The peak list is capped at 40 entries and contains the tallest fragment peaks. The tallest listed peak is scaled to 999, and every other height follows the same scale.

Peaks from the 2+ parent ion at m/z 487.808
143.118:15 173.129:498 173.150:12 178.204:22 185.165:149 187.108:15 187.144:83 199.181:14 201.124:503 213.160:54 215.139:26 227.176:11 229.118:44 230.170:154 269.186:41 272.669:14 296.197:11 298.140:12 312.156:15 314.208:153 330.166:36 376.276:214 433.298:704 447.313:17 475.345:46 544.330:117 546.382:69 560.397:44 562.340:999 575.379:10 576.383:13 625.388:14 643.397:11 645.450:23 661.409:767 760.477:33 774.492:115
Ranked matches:
#1 SLIVEGK(tmt) (confidence 0.50)
#2 SILVEGK(tmt) (confidence 0.50)
These differ only by I and L, which have the same mass.
Assigned peaks for the first candidate:
a2	173.129
int IV-CO	185.165
int LI-CO	199.181
b2	201.124
int IV	213.160
int LI	227.176
int VE	229.118
tag ion	230.170
b3-H2O	296.197
b3	314.208
y1	376.276
y2	433.298
y3-H2O	544.330
y3	562.340
y4-H2O	643.397
y4	661.409
y5	774.492

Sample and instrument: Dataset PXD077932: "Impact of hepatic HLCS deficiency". Taxon: Mus musculus. Conditions of this sample: run type: fraction series; material: liver; genotype: Hlcs floxed; time: 24 h fasted; tmt mix: eGFP-injected control and iCre-injected Hlcs liver knockout; fraction: 19. The peptides come from proteins digested with trypsin. Measured on Orbitrap Fusion Lumos (HCD).